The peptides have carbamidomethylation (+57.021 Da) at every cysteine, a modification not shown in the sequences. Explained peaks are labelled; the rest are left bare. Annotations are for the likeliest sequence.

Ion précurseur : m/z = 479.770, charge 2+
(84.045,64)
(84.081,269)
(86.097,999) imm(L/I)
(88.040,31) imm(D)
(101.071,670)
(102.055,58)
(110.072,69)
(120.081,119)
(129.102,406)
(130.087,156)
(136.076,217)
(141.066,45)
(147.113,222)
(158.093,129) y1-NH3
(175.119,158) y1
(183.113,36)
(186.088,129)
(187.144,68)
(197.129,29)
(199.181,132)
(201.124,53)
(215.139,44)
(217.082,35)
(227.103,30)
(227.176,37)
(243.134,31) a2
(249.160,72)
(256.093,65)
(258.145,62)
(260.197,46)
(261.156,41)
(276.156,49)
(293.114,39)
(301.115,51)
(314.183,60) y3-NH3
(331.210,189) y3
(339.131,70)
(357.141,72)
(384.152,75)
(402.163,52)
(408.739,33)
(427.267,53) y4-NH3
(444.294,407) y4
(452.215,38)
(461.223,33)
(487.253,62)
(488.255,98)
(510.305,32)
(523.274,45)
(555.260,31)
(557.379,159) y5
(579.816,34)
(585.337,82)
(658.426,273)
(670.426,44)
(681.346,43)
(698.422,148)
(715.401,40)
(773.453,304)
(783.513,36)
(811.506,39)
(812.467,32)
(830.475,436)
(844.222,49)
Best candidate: [Acetyl]-DLMLLVGR
Match confidence: highly likely
Molecular formula: C42H75N11O12S

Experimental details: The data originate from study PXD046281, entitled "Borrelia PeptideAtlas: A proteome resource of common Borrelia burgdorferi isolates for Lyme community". Sample from Borreliella burgdorferi. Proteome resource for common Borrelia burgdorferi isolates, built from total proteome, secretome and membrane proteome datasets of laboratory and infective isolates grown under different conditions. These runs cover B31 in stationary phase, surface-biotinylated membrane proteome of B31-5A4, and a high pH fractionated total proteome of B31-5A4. Sample details: run type: fraction series; strain: B31-5A4; extract: total proteome, high pH reversed-phase fractionation; fraction: fraction 10.